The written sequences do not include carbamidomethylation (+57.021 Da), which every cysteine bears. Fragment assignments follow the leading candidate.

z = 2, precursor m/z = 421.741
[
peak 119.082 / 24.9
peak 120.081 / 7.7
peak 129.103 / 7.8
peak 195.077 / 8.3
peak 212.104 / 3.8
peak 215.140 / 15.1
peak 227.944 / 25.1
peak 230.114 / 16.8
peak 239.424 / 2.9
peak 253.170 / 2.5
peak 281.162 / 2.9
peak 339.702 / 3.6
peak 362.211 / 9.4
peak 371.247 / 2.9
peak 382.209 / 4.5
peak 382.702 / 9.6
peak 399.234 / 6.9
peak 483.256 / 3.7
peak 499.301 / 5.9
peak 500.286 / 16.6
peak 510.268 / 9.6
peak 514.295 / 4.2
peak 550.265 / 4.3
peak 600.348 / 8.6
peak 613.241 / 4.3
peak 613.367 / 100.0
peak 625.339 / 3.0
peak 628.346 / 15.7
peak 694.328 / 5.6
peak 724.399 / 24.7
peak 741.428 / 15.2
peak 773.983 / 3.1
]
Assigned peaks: 215.140 (y_2), 500.286 (y_4), 613.367 (y_5), 741.428 (y_6), 230.114 (b_2), 499.301 (b_4), 628.346 (b_5), 483.256 (y_4-NH3), 724.399 (y_6-NH3), 362.211 (y_6-H2O++), 212.104 (b_2-H2O), 600.348 (a_5), 399.234 (internal LRE)
Candidate sequences: {"TQLREPV": "99%"}
Calculated monoisotopic mass: 841.4658 Da
Share of listed intensity explained: 64%
Cleavages seen: 5 of 6
Observed mass: 841.467 Da
Specificity: one end was not made by the enzyme
Residues the ladder does not order: P6-V7

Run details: Species in the dataset: Mus musculus and Heterocephalus glaber. The sample: extract: in-gel tryptic digest. enzyme=trypsin. Acquisition: HCD on Orbitrap Exploris 480.